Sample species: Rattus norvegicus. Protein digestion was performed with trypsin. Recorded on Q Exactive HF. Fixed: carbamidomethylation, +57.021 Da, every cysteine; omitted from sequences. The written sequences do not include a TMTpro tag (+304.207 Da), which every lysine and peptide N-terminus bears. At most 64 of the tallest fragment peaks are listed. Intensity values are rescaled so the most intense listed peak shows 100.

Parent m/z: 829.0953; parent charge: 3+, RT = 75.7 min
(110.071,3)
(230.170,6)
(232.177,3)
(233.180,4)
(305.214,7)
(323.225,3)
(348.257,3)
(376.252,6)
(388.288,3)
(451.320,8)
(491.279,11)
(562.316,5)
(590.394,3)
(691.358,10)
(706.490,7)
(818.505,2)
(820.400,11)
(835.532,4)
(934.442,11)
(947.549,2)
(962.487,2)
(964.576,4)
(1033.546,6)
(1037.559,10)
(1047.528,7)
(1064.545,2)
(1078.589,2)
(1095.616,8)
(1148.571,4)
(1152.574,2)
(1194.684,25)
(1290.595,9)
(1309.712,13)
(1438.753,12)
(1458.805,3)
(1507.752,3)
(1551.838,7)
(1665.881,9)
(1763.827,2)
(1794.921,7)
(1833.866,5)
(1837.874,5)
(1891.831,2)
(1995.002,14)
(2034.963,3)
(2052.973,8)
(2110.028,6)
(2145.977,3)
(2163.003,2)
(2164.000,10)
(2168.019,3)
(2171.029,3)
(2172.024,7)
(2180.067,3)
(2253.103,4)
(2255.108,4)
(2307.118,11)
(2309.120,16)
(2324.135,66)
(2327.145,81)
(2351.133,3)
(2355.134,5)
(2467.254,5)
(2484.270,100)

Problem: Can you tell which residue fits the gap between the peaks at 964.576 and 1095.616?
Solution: A gap of 131.040 fits methionine (M), residue mass 131.040.

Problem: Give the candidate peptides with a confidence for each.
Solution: ADAEENLEDVMEEVRK
Estimated probability: 99%

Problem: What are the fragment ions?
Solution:
tag ion 305.214
a1 348.257
b1 376.252
y1 451.320
b2 491.279
b3 562.316
y2-NH3 590.394
b4 691.358
y3 706.490
y4-NH3 818.505
b5 820.400
y4 835.532
b6 934.442
y5-NH3 947.549
y13^2 962.487
y5 964.576
b7 1047.528
y6-NH3 1078.589
y6 1095.616
y7 1194.684
y8 1309.712
y9 1438.753
y10 1551.838
y11 1665.881
y12 1794.921
y14 1995.002
b15 2034.963
y15 2110.028

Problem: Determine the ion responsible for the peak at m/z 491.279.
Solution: Peak m/z 491.279 -> b2: the first 2 residues (AD), charge 1+.

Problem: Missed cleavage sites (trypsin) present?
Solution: Yes; the enzyme missed 1, after R15.

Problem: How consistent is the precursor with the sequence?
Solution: The expected m/z is 829.0960, making the error -0.9 ppm.

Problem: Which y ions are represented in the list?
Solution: y1, y3, y4, y5, y6, y7, y8, y9, y10, y11, y12, y13, y14 and y15.